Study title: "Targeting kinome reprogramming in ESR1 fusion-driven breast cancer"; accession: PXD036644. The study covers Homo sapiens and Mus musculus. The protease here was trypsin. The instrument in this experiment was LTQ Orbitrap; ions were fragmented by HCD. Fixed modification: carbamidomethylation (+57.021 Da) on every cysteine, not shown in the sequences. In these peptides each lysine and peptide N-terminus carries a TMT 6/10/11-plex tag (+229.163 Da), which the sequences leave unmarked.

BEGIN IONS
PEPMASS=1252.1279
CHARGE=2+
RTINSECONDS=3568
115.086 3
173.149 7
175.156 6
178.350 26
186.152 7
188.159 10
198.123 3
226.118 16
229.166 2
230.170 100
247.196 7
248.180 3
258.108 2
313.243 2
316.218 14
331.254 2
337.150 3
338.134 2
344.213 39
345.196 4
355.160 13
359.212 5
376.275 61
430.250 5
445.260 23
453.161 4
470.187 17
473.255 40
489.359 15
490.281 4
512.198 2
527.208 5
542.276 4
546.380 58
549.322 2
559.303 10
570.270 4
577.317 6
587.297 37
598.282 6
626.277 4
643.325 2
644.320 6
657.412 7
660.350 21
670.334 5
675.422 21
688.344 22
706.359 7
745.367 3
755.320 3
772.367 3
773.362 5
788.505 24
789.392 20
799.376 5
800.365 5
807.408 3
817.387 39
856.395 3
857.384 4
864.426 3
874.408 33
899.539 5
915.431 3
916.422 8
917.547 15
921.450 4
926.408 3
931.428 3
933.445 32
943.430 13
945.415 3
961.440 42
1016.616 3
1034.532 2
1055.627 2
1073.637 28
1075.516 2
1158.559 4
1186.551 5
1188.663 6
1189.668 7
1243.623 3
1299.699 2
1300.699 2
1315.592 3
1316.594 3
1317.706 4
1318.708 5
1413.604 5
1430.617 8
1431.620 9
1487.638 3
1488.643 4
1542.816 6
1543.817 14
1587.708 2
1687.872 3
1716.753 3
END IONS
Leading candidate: NENTEGSPQEDGVELEGLK
ID confidence: 99%
Modifications: only the fixed ones
Formula: C99[13C]8H173N25[15N]2O41
Calculated mass: 2502.2491 Da
Error: -3.2 ppm
Matched intensity: 81%
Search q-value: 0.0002
Protein match: DNA topoisomerase 2-alpha (TOP2A, P11388)
Residues whose order the peaks leave open: P8-Q9
Peak assignments:
198.123,int(PQ-CO)
226.118,int(PQ)
230.170,intact tag
258.108,int(QE)
316.218,a1
337.150,int(PQE-H2O)
344.213,b1
355.160,int(PQE)
376.275,y1
445.260,a2
470.187,int(PQED)
473.255,b2
489.359,y2
527.208,int(PQEDG)
546.380,y3
559.303,a3
570.270,b3-NH3
587.297,b3
626.277,int(PQEDGV)
657.412,y4-H2O
660.350,a4
670.334,b4-H2O
675.422,y4
688.344,b4
788.505,y5
789.392,a5
799.376,b5-H2O
800.365,b5-NH3
817.387,b5
856.395,b6-H2O
857.384,b6-NH3
874.408,b6
899.539,y6-H2O
917.547,y6
933.445,a7
943.430,b7-H2O
961.440,b7
1016.616,y7
1055.627,y8-H2O
1073.637,y8
1158.559,a9
1186.551,b9
1188.663,y9
1189.668,y9 isotope
1243.623,precursor-NH3^2
1299.699,y10-H2O
1300.699,y10-H2O isotope
1315.592,b10
1316.594,b10 isotope
1317.706,y10
1318.708,y10 isotope
1413.604,b11-NH3
1430.617,b11
1431.620,b11 isotope
1487.638,b12
1488.643,b12 isotope
1542.816,y12